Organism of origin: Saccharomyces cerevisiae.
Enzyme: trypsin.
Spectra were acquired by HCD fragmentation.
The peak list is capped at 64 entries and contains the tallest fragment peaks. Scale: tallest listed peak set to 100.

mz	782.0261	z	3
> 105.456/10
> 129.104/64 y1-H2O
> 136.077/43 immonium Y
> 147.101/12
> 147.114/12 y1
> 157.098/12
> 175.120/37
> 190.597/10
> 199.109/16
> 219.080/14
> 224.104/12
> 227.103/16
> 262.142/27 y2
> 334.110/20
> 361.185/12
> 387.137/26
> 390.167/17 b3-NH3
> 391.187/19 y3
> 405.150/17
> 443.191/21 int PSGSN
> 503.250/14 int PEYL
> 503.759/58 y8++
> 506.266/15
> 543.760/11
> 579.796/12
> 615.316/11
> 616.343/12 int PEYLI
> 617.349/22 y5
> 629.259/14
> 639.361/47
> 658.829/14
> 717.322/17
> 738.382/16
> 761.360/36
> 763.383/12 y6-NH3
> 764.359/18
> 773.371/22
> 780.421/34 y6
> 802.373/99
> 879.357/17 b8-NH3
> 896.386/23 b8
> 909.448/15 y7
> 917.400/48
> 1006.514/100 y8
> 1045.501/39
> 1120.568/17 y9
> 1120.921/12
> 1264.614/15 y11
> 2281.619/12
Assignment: YKDNNSSSPSGSNPEYLIEDK
Match confidence: 0.99
Runners-up: n/a
Chemical formula: C99H150N26O40
Calculated mass: 2343.0503 Da
Backbone bonds with an ion: 10 of 20
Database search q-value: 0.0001
Source protein: [Pyruvate dehydrogenase [acetyl-transferring]]-phosphatase 1, mitochondrial (PTC5, Q12511)
Residues: 478-498
Protein's organism: Saccharomyces cerevisiae
Order not shown by the fragments: Y1-S8, P9-S10, G11-S12